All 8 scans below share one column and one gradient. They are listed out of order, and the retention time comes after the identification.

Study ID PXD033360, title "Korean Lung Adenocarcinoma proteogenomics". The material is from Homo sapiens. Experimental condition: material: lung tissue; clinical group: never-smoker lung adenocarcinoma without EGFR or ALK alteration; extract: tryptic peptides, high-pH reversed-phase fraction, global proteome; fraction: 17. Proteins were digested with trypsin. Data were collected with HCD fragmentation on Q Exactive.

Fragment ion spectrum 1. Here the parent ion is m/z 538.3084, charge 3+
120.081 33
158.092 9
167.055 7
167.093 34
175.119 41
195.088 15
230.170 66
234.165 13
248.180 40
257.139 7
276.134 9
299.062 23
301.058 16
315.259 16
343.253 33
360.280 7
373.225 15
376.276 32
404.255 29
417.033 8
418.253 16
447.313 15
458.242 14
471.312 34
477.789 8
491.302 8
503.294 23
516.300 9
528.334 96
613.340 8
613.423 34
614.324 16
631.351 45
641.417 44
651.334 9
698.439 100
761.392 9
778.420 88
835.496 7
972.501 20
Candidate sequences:
- [+229.1629]-LQGIGHFQNTIR - firm
Peak assignments: 698.439 (b5), 528.334 (b3), 778.420 (y6), 230.170 (cleaved tag), 631.351 (y5), 641.417 (b4), 175.119 (y1), 471.312 (b2), 613.423 (a4), 167.093 (int. GH-CO), 343.253 (b1), 120.081 (imm(F)), 503.294 (y4), 972.501 (y8), 614.324 (y5-NH3), 418.253 (b6 2+), 315.259 (a1), 195.088 (int. GH), 458.242 (y7 2+), 276.134 (int. FQ), 761.392 (y6-NH3), 158.092 (y1-NH3), 613.340 (y5-H2O), 835.496 (b6)
Elution time: 127.3 minutes

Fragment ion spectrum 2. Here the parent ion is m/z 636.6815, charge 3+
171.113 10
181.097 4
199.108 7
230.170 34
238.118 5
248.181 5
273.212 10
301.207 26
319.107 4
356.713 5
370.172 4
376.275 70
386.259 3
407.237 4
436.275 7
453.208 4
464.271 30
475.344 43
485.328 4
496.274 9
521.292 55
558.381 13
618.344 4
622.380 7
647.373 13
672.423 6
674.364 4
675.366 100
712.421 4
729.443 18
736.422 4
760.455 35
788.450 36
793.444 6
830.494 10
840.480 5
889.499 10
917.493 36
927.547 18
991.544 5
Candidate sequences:
- [+229.1629]-AYGPGIEPTGNM[+15.9949]VK[+229.1629] - firm
Peak assignments: 675.366 (b5), 376.275 (y1), 521.292 (b3), 475.344 (y2), 917.493 (b7), 788.450 (b6), 760.455 (a6), 230.170 (cleaved tag), 464.271 (b2), 301.207 (b1), 927.547 (y7-CH4SO), 729.443 (y5-CH4SO), 558.381 (y3-CH4SO), 647.373 (a5), 273.212 (a1), 171.113 (int. GI), 889.499 (a7), 830.494 (y6-CH4SO), 496.274 (y7 2+), 622.380 (y3), 199.108 (int. PT), 436.275 (a2), 793.444 (y5), 672.423 (y4-CH4SO), 991.544 (y7), 618.344 (b4), 181.097 (int. PT-H2O), 319.107 (int. GNM[+15.9949]), 736.422 (y4), 370.172 (int. PTGN)
Elution time: 126.2 minutes

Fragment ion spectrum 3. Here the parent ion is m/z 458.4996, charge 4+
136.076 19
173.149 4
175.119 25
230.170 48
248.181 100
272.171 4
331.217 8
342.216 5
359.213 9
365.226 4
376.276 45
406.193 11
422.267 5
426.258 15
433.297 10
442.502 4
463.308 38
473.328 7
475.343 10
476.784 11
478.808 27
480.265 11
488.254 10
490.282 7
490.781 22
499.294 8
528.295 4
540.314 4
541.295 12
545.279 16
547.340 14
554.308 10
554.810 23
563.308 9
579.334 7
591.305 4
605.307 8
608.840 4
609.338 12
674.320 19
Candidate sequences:
- [+229.1629]-EEGEHIREM[+15.9949]VK[+229.1629] - firm
Peak assignments: 230.170 (cleaved tag), 376.276 (y1), 674.320 (b4), 545.279 (b3), 547.340 (y7-CH4SO 2+), 406.193 (b5 2+), 488.254 (b2), 475.343 (y2), 359.213 (b1), 331.217 (a1), 605.307 (b8 2+), 579.334 (y7 2+), 442.502 (p-CH4SO 4+)
Elution time: 89.3 minutes

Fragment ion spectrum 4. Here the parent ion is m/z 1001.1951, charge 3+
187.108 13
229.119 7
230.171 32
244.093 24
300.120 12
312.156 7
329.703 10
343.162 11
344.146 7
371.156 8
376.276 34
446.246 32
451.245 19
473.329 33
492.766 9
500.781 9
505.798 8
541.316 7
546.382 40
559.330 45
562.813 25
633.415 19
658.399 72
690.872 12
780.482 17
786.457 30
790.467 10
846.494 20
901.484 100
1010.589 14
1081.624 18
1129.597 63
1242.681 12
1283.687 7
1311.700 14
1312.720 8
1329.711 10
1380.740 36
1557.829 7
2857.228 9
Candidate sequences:
- [+229.1629]-TDLVQDVEISVEPSDAFM[+15.9949]FSGLK[+229.1629] - good
Peak assignments: 901.484 (b6), 658.399 (b4), 1129.597 (b8), 559.330 (b3), 546.382 (y3), 1380.740 (y11-CH4SO), 376.276 (y1), 446.246 (b2), 230.171 (cleaved tag), 786.457 (b5), 244.093 (int. QD), 633.415 (y4), 1081.624 (y8-CH4SO), 780.482 (y5), 1311.700 (b10-H2O), 1010.589 (y7-CH4SO), 187.108 (int. SV), 1242.681 (b9), 300.120 (int. PSD), 343.162 (int. VQD), 1329.711 (b10), 371.156 (int. PSDA), 229.119 (int. DL), 541.316 (b3-H2O), 1557.829 (b12), 344.146 (int. DVE), 1283.687 (y10-CH4SO)
Elution time: 172.2 minutes

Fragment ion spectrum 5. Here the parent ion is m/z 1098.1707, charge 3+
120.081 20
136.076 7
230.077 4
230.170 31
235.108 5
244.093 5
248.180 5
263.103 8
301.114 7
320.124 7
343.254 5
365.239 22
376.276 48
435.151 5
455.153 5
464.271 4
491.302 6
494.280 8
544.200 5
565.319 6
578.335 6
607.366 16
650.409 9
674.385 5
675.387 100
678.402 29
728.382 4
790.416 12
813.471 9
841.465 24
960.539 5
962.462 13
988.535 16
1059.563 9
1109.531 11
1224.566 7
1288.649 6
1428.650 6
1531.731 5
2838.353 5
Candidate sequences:
- [+229.1629]-LTYAYFAGGDAGDAFDGFDFGDDPSDK[+229.1629] - firm
Peak assignments: 675.387 (y4), 376.276 (y1), 230.170 (cleaved tag), 678.402 (b4), 841.465 (b5), 120.081 (imm(F)), 607.366 (b3), 988.535 (b6), 962.462 (y7), 790.416 (y5), 1109.531 (y8), 813.471 (a5), 1059.563 (b7), 650.409 (a4), 263.103 (int. FD), 1224.566 (y9), 320.124 (int. FDG), 136.076 (imm(Y)), 301.114 (int. AGGD), 1288.649 (b10), 578.335 (y3), 491.302 (y2), 1428.650 (y11), 435.151 (int. DGFD), 235.108 (int. YA), 343.254 (b1), 960.539 (a6), 244.093 (int. GDA), 1531.731 (b13), 230.077 (int. GGD)
Elution time: 168.0 minutes

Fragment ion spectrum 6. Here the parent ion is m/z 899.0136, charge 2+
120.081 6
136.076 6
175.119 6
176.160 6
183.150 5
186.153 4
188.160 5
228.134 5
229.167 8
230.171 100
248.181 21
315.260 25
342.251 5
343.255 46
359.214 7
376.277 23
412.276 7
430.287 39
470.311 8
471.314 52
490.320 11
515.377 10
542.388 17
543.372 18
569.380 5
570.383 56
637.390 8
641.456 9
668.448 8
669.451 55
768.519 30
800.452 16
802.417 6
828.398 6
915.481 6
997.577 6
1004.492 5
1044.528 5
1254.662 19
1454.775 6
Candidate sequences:
- [+229.1629]-ISLPIEDYFNK[+229.1629] - firm
Peak assignments: 230.171 (cleaved tag), 343.255 (b1), 430.287 (b2), 315.260 (a1), 376.277 (y1), 1254.662 (y8), 543.372 (b3), 800.452 (y4), 490.320 (y2), 515.377 (a3), 637.390 (y3), 412.276 (b2-H2O), 915.481 (y5), 997.577 (b7), 136.076 (imm(Y)), 120.081 (imm(F)), 1454.775 (y10), 1044.528 (y6)
Elution time: 172.5 minutes

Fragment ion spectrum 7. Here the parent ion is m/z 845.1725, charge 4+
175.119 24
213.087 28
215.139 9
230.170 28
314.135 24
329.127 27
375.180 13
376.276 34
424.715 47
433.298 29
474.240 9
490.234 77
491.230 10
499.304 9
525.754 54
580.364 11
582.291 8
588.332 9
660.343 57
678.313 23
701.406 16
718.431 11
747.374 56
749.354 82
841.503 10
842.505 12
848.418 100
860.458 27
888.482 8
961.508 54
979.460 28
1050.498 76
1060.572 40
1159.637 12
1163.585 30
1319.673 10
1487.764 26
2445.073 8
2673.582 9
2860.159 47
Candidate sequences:
- [+229.1629]-MGMEAVMALLEATPDTPAC[+57.0215]VVTLSGNQSVR - firm
Peak assignments: 848.418 (b6), 749.354 (b5), 1050.498 (b8), 660.343 (y6), 747.374 (y7), 961.508 (y9), 1060.572 (y10), 1163.585 (b9), 213.087 (int. PD), 979.460 (b7), 230.170 (cleaved tag), 860.458 (y8), 329.127 (int. PAC[+57.0215]), 1487.764 (y14), 175.119 (y1), 314.135 (int. TPD), 678.313 (b4), 1159.637 (y11), 1319.673 (y12), 215.139 (int. TL)
Elution time: 180.9 minutes

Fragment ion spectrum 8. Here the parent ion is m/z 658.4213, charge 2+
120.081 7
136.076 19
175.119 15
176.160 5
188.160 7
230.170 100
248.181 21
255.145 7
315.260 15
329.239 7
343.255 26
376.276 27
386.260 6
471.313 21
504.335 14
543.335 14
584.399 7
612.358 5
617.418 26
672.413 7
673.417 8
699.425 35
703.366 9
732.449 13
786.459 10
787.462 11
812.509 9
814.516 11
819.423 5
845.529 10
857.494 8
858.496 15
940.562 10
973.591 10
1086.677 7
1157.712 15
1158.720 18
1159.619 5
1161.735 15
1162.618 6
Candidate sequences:
- [+229.1629]-LQLDLQK[+229.1629] - firm
Peak assignments: 230.170 (cleaved tag), 699.425 (b4), 376.276 (y1), 343.255 (b1), 617.418 (y3), 471.313 (b2), 315.260 (a1), 504.335 (y2), 732.449 (y4), 940.562 (b6), 973.591 (y6), 845.529 (y5), 812.509 (b5), 584.399 (b3)
Elution time: 148.9 minutes